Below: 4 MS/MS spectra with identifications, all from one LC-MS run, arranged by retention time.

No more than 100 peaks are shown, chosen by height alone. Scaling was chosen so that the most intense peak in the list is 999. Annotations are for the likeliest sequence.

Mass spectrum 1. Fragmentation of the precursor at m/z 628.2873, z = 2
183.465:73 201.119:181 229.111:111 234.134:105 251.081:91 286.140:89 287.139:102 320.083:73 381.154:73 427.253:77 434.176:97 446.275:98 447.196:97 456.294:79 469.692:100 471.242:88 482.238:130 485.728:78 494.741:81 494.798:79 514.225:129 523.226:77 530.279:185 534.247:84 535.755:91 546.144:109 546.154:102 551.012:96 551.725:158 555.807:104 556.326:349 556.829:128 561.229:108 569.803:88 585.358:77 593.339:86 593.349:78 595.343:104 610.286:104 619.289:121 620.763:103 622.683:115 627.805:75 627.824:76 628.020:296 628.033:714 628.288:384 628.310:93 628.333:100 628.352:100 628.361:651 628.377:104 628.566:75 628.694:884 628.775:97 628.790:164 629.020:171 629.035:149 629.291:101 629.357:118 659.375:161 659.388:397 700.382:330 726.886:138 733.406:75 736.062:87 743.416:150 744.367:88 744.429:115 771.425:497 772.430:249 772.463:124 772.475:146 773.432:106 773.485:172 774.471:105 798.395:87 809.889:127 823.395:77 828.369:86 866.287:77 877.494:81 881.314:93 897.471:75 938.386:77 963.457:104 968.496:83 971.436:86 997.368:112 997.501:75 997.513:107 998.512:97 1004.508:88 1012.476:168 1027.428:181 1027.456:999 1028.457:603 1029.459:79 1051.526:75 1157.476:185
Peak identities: {"446.275": "y3", "593.349": "y4", "823.395": "y6", "485.728": "y7++", "1027.456": "y8", "514.225": "y8++", "286.140": "b3", "963.457": "y8-CH4SO", "619.289": "prec-H2O++", "628.288": "prec++", "1028.457": "y8 isotope", "1029.459": "y8 2nd isotope"}
Best match: VEGM(ox)DDFWLK, probability 90%
Modifications: oxidation on M4 | Formula: C57H82N12O18S | Explained intensity: 18% | Cleavages seen: 5 of 9 | Neutral mass: 1254.560 Da

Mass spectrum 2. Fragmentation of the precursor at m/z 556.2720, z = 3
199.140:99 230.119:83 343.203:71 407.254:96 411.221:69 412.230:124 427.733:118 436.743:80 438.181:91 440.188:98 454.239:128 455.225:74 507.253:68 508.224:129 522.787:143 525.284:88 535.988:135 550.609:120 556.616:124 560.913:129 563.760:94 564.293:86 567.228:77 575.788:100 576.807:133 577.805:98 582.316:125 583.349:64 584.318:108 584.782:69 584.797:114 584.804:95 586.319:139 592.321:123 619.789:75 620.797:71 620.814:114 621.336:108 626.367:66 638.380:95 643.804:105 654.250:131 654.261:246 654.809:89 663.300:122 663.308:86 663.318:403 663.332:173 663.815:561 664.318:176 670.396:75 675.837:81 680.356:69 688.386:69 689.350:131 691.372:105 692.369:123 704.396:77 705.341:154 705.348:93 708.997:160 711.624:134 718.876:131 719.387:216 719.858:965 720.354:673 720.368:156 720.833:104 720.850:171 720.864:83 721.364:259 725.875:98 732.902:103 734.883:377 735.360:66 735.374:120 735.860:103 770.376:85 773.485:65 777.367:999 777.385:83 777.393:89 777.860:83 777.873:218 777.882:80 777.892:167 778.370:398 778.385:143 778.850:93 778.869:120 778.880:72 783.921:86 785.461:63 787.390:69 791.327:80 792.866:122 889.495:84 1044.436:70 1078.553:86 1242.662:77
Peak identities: {"438.181": "y3", "567.228": "y4", "654.261": "y5", "619.789": "y10++", "663.318": "y11++", "719.858": "y12++", "777.367": "y13++", "654.809": "y11-NH3++", "411.221": "b4-H2O", "550.609": "prec-NH3+++", "663.815": "y11++ isotope", "664.318": "y11++ 2nd isotope", "720.354": "y12++ isotope", "720.850": "y12++ 2nd isotope"}
Best match: IDLSIRDSLSEMC(cam)K, probability 99%
Modifications: carbamidomethylation on C13 | Formula: C68H119N19O25S2 | Explained intensity: 33% | Cleavages seen: 7 of 13 | Neutral mass: 1665.794 Da

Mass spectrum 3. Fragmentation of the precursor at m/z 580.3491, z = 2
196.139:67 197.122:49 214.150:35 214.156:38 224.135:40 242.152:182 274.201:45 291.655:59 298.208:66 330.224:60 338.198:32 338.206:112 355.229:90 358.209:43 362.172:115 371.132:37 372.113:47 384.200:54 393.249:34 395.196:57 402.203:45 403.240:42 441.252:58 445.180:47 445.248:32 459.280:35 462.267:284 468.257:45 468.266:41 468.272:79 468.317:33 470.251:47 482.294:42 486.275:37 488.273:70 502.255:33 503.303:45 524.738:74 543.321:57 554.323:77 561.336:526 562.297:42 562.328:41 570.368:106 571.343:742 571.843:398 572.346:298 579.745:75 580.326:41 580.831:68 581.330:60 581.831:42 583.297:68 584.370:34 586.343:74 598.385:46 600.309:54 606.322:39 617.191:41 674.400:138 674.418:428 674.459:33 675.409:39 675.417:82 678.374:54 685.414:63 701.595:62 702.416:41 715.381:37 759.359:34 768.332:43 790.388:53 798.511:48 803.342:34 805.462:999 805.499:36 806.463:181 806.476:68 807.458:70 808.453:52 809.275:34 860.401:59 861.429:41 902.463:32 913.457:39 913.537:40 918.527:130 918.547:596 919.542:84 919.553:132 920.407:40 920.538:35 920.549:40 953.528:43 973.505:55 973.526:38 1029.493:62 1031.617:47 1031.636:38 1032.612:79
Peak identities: {"462.267": "y4", "561.336": "y5", "674.418": "y6", "805.462": "y7", "403.240": "y7++", "918.547": "y8", "1031.636": "y9", "242.152": "b2", "355.229": "b3", "486.275": "b4", "358.209": "y3-NH3", "445.248": "y4-NH3", "543.321": "y5-H2O", "224.135": "b2-H2O", "338.206": "b3-NH3", "468.266": "b4-H2O", "214.156": "a2", "571.343": "prec-H2O++", "571.843": "prec-H2O++ isotope", "572.346": "prec-H2O++ 2nd isotope", "675.417": "y6 isotope", "806.463": "y7 isotope", "919.542": "y8 isotope", "919.553": "y8 isotope", "920.538": "y8 2nd isotope", "920.549": "y8 2nd isotope"}
Best match: QLIMLVSSIR, probability 99%
Modifications: none | Formula: C51H94N14O14S | Explained intensity: 58% | Cleavages seen: 6 of 9 | Neutral mass: 1158.684 Da

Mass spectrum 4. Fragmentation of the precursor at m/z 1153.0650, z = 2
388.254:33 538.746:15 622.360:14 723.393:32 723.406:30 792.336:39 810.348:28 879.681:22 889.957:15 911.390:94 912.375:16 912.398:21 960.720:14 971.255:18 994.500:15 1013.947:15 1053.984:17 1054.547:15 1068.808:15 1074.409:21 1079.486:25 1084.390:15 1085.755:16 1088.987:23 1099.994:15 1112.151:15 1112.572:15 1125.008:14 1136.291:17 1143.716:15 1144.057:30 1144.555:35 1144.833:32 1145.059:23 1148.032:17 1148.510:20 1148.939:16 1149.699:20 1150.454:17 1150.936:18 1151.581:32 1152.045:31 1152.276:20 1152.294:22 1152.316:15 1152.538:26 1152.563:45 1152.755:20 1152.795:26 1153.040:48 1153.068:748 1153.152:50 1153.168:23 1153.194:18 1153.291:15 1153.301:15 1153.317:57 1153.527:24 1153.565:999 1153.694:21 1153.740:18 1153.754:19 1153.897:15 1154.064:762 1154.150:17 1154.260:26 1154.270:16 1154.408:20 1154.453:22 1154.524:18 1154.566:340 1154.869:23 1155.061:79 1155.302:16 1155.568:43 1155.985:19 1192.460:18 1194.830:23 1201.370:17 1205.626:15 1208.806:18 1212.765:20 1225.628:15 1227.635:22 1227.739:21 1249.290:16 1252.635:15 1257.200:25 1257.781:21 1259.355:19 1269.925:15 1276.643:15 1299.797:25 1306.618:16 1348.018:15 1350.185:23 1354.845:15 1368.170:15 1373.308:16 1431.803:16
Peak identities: {"388.254": "y3", "622.360": "y5", "723.406": "y6", "810.348": "b8", "911.390": "b9", "1079.486": "b11", "792.336": "b8-H2O", "1144.057": "prec-H2O++", "1153.068": "prec++", "912.398": "b9 isotope", "1144.555": "prec-H2O++ isotope", "1145.059": "prec-H2O++ 2nd isotope"}
Best match: VGYSQGSMTPAEFNITSFIQK, probability 90%
Modifications: none | Formula: C103H157N25O33S | Explained intensity: 22% | Cleavages seen: 6 of 20 | Neutral mass: 2304.115 Da

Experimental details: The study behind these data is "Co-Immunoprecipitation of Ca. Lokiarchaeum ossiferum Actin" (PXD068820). Species of origin: Candidatus Lokiarchaeum ossiferum. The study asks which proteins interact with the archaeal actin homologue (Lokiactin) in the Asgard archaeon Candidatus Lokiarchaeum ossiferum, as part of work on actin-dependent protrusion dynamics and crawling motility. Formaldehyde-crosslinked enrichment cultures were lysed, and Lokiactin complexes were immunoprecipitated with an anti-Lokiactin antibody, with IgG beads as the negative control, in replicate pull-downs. The sample: material: formaldehyde-crosslinked cell lysate; treatment: anti-Lokiactin antibody pull-down; extract: immunoprecipitation, on-bead digest. Proteolytic enzyme: trypsin. Analysis was carried out on timsTOF HT.